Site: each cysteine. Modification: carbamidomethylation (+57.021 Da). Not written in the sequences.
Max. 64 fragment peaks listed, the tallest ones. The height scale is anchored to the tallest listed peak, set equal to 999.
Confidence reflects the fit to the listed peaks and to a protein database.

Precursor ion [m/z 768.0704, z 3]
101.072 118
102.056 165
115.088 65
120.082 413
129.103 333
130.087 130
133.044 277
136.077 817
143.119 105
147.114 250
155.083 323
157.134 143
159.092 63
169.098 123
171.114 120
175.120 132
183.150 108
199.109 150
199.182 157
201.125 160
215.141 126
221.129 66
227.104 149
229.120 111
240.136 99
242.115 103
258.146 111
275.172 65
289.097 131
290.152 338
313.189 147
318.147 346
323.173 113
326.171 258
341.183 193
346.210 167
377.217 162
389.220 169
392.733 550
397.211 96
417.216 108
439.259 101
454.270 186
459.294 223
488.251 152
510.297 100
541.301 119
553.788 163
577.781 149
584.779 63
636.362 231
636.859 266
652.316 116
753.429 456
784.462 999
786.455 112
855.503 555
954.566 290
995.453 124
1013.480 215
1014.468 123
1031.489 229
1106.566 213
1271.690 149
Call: PGSVLSTACGTPGYVAPEVLAQK
Confidence in the match: 0.99
PTMs: only the fixed ones | Chemical formula: C101H164N26O33S | Calculated mass: 2301.1675 Da | Mass error: +9.5 ppm | Intensity explained: 72% | Backbone bonds with an ion: 13 of 22 | Source protein: Calcium/calmodulin-dependent protein kinase type 1 (CAMK1, Q14012) | Residues: 171-193 | Species: Homo sapiens
Ion assignments: 101.072 imm(Q); 102.056 imm(E); 129.103 y1-H2O; 130.087 y1-NH3; 133.044 imm(C(cam)); 136.077 imm(Y); 143.119 int VA-CO; 147.114 y1; 155.083 b2; 169.098 int AP; 171.114 int VA; 199.109 int TP; 201.125 int LS; 227.104 int PE; 229.120 int EV; 242.115 b3; 258.146 y2-NH3; 275.172 y2; 289.097 int ACG; 313.189 a4; 318.147 int PGY; 323.173 b4-H2O; 326.171 int PEV; 341.183 b4; 346.210 y3; 392.733 y7++; 397.211 int VAPE; 417.216 int PGYV; 439.259 int PEVL; 454.270 b5; 459.294 y4; 488.251 int PGYVA; 510.297 int PEVLA; 541.301 b6; 636.362 y12++; 636.859 y12++ iso1; 784.462 y7; 855.503 y8; 954.566 y9; 1013.480 b11-H2O; 1031.489 b11

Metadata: This sample is of Homo sapiens origin. Sample conditions: method: Q Exactive, LC-MS/MS. How were the ions fragmented? By HCD.